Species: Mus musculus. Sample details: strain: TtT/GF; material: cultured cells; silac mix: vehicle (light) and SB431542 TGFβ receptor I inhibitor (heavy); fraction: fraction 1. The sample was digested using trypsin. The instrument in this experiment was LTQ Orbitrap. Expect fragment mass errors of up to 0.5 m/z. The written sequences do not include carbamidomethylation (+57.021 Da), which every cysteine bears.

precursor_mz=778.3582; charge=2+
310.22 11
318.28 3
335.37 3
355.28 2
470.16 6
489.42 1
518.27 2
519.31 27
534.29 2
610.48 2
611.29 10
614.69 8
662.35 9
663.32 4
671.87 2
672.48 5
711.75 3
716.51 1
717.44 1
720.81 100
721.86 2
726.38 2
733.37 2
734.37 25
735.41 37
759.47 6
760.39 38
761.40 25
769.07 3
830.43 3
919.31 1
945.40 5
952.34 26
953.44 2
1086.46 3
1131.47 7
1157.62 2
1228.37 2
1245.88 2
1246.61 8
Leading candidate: DPDAAK[Label:13C(6)]PEDWDER[Label:13C(6)]
Confidence: 0.99
Chemical formula: C53[13C]12H94N18O26
Calculated mass: 1554.6989 Da
Mass error: +1.9 ppm
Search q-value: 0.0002
Source protein: Calreticulin (Calr, P14211)
Organism: Mus musculus
Measured neutral mass: 1554.702 Da
Order taken from the database: D3-A5, P7-E8, E12-R13
Explained peaks:
- y2, 310.22
- y4, 611.29
- y5, 726.38
- y7, 952.34
- y8, 1086.46
- y11²⁺, 672.48
- y12²⁺, 720.81
- b5, 470.16
- b8, 830.43
- b9, 945.40
- b10, 1131.47
- b11, 1246.61
- y12-H2O²⁺, 711.75
- y10²⁺ or b11-H2O²⁺, 614.69
- y7+i, 953.44